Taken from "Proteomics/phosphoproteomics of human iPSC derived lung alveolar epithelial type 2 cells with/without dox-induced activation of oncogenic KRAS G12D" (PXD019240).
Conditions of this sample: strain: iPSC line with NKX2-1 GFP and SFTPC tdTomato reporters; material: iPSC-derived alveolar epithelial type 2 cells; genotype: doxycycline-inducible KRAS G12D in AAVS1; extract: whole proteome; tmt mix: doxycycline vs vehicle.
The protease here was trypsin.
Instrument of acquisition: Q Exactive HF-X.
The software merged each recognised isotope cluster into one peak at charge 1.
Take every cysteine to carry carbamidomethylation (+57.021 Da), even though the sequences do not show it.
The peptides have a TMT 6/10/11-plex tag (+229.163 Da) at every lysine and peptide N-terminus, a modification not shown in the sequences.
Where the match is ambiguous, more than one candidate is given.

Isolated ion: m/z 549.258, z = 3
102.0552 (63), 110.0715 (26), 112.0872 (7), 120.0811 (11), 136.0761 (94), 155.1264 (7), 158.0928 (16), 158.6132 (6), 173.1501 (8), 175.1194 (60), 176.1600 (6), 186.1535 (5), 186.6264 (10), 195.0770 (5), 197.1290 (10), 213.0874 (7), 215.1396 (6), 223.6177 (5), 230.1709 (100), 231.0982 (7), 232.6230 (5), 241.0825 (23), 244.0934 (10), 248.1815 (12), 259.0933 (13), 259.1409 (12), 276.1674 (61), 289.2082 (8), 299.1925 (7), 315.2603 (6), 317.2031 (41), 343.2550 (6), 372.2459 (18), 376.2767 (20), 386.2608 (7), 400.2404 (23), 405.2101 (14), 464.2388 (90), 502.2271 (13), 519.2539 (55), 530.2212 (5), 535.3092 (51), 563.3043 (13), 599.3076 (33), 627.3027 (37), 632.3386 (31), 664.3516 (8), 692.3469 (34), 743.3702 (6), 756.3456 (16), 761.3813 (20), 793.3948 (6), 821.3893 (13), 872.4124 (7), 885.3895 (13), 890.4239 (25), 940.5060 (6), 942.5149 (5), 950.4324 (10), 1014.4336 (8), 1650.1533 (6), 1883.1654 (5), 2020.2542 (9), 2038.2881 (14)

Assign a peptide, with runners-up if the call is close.
1) SM[Oxidation]YEEEINETR (almost certain)

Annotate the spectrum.
102.0552  imm(E)
112.0872  imm(R-NH3)
136.0761  imm(Y)
158.0928  y_1-NH3
175.1194  y_1
213.0874  internal-ET-H2O
230.1709  tag ion
231.0982  internal-ET
241.0825  internal-EE-H2O
244.0934  internal-NE
259.0933  internal-EE
259.1409  y_2-NH3
276.1674  y_2
289.2082  a_1
317.2031  b_1
400.2404  b_2-CH4SO
405.2101  y_3
464.2388  b_2
502.2271  y_4-NH3
519.2539  y_4
563.3043  b_3-CH4SO
599.3076  a_3
627.3027  b_3
632.3386  y_5
692.3469  b_4-CH4SO
743.3702  y_6-H2O
756.3456  b_4
761.3813  y_6
821.3893  b_5-CH4SO
872.4124  y_7-H2O
885.3895  b_5
890.4239  y_7
950.4324  b_6-CH4SO
1014.4336  b_6

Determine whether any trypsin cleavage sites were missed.
It has none.